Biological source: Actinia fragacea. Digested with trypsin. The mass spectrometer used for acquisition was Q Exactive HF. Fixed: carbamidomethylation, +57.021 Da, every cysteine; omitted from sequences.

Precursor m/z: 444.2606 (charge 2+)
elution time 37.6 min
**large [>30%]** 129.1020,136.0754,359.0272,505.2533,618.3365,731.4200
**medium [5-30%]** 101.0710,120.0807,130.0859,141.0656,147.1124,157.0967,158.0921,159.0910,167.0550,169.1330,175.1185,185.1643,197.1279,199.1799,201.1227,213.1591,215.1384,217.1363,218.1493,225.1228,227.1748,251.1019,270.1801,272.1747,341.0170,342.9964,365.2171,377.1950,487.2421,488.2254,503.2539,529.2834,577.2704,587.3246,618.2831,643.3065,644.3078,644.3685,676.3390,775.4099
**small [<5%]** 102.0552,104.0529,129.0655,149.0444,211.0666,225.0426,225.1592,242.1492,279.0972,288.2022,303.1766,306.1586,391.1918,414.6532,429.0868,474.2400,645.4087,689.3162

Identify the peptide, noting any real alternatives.
GVILQAMR
Chance of being right: 0.99
Not ruled out: none

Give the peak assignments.
175.1185  y1
306.1586  y2
377.1950  y3
505.2533  y4
618.3365  y5
731.4200  y6
157.0967  b2
270.1801  b3
158.0921  y1-17
487.2421  y4-18
488.2254  y4-17
129.1020  a2
101.0710  Q immonium
104.0529  M immonium

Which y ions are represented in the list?
y1, y2, y3, y4, y5 and y6.

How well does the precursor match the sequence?
That is an error of +0.9 ppm, since the calculated m/z is 444.2602.